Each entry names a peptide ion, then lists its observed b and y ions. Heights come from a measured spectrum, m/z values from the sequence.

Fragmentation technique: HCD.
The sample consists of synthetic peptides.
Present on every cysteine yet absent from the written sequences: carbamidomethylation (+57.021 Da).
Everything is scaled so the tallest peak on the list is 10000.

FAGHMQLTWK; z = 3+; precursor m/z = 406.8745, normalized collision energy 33
	(147.113 10000) y(1)
	(207.100 241) b(4)^2+
	(219.113 1205) b(2)
	(333.192 7710) y(2)
	(413.193 964) b(4)
	(434.240 4819) y(3)
	(472.245 6626) y(7)^2+
	(500.755 3613) y(8)^2+
	(536.274 4216) y(9)^2+
	(544.234 602) b(5)
	(547.324 2651) y(4)
	(672.292 361) b(6)
	(675.382 2410) y(5)
	(785.376 361) b(7)
	(806.423 5781) y(6)
	(943.482 241) y(7)

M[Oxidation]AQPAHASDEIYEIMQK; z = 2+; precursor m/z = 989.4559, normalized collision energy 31
	(147.113 1300) y(1)
	(219.080 1500) b(2)
	(347.138 4800) b(3)
	(406.212 6299) y(3)
	(519.296 1899) y(4)
	(584.259 1801) b(11)^2+
	(648.339 1300) y(5)
	(723.324 1000) b(7)
	(730.312 4700) b(13)^2+
	(732.345 4299) y(12)^2+
	(811.402 1100) y(6)
	(816.390 10000) y(14)^2+
	(924.486 1300) y(7)
	(1167.510 1801) b(11)
	(1255.588 2100) y(10)
	(1326.625 3501) y(11)
	(1459.616 2100) b(13)
	(1463.683 1700) y(12)
	(1572.700 1300) b(14)
	(1631.773 4600) y(14)

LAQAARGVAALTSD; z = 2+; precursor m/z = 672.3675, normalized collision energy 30
	(134.045 800) y(1)
	(185.128 1200) b(2)
	(221.077 6602) y(2)
	(313.187 1100) b(3)
	(322.124 4199) y(3)
	(384.224 700) b(4)
	(419.748 2900) b(9)^2+
	(435.209 800) y(4)
	(455.261 3999) b(5)
	(506.246 300) y(5)
	(511.809 500) b(11)^2+
	(562.333 1899) b(12)^2+
	(577.283 300) y(6)
	(605.849 200) b(13)^2+
	(611.362 700) b(6)
	(668.384 300) b(7)
	(767.452 2700) b(8)
	(838.489 4099) b(9)
	(889.474 400) y(9)
	(909.526 10000) b(10)
	(960.511 800) y(10)
	(1022.611 9199) b(11)
	(1031.548 1100) y(11)
	(1123.658 2900) b(12)
	(1159.607 500) y(12)
	(1230.644 200) y(13)

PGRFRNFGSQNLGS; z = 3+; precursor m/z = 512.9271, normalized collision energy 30
	(106.050 900) y(1)
	(163.071 900) y(2)
	(510.262 400) b(9)^2+
	(574.291 2500) b(10)^2+
	(631.313 10000) b(11)^2+
	(687.855 1700) b(12)^2+
	(716.366 1600) b(13)^2+

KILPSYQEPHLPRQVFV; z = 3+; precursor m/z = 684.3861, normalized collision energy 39
	(118.086 385) y(1)
	(242.186 1026) b(2)
	(265.155 898) y(2)
	(355.270 2181) b(3)
	(498.293 513) y(8)^2+
	(539.355 257) b(5)
	(546.819 1026) y(9)^2+
	(611.341 385) y(10)^2+
	(648.383 513) y(5)
	(702.419 128) b(6)
	(745.436 10000) y(6)
	(756.902 257) y(12)^2+
	(830.477 128) b(7)
	(848.944 769) y(14)^2+
	(858.520 3206) y(7)
	(959.520 385) b(8)
	(995.578 1539) y(8)
	(1092.631 8979) y(9)
	(1221.674 1026) y(10)
	(1349.732 513) y(11)

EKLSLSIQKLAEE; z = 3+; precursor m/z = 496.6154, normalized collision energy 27
	(148.060 9902) y(1)
	(258.145 1000) b(2)
	(277.103 800) y(2)
	(348.140 400) y(3)
	(359.193 1000) y(6)^2+
	(371.229 1300) b(3)
	(415.735 1899) y(7)^2+
	(458.261 1500) b(4)
	(461.224 700) y(4)
	(514.311 400) b(9)^2+
	(570.853 600) b(10)^2+
	(571.345 2100) b(5)
	(589.319 5298) y(5)
	(606.372 1400) b(11)^2+
	(658.377 4700) b(6)
	(670.893 1899) b(12)^2+
	(717.378 10000) y(6)
	(771.461 1200) b(7)
	(830.462 1600) y(7)
	(899.520 900) b(8)
	(917.494 700) y(8)

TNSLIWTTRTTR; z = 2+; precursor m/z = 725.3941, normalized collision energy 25
	(175.119 10000) y(1)
	(216.098 3965) b(2)
	(276.167 2069) y(2)
	(303.130 3621) b(3)
	(377.214 2413) y(3)
	(416.214 6206) b(4)
	(517.791 1724) y(8)^2+
	(529.298 5000) b(5)
	(617.849 4312) y(10)^2+
	(634.363 1724) y(5)
	(674.870 2413) y(11)^2+
	(715.377 2585) b(6)
	(735.411 2241) y(6)
	(921.490 4138) y(7)
	(1073.574 2413) b(9)
	(1275.669 6553) b(11)

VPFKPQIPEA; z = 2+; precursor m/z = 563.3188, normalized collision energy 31
	(197.128 900) b(2)
	(219.098 500) y(2)
	(316.150 10000) y(3)
	(344.197 300) b(3)
	(405.747 200) b(7)^2+
	(429.234 300) y(4)
	(454.274 300) b(8)^2+
	(472.292 800) b(4)
	(513.785 3799) y(9)^2+
	(518.795 200) b(9)^2+
	(569.345 100) b(5)
	(654.346 1000) y(6)
	(697.403 900) b(6)
	(810.487 4900) b(7)
	(929.509 1300) y(8)
	(1026.562 800) y(9)
	(1036.583 100) b(9)

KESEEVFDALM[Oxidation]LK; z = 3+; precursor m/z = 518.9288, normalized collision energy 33
	(147.113 1000) y(1)
	(173.092 400) b(3)^2+
	(258.145 1100) b(2)
	(260.197 1400) y(2)
	(260.662 100) y(4)^2+
	(296.180 300) y(5)^2+
	(302.135 200) b(5)^2+
	(345.177 500) b(3)
	(353.694 100) y(6)^2+
	(407.232 3000) y(3)
	(427.228 900) y(7)^2+
	(474.219 1400) b(4)
	(520.316 3899) y(4)
	(591.353 6099) y(5)
	(603.262 8799) b(5)
	(702.330 10000) b(6)
	(706.380 9302) y(6)
	(849.399 500) b(7)
	(853.449 3401) y(7)
	(964.426 900) b(8)
	(1035.463 300) b(9)

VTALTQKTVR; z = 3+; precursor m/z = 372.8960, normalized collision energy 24
	(175.119 300) y(1)
	(201.123 800) b(2)
	(274.187 200) y(2)
	(316.198 100) y(5)^2+
	(366.722 1600) y(6)^2+
	(375.235 700) y(3)
	(423.264 2100) y(7)^2+
	(458.782 6499) y(8)^2+
	(503.330 1000) y(4)
	(509.306 10000) y(9)^2+
	(631.389 1000) y(5)
	(732.436 2200) y(6)
	(845.520 700) y(7)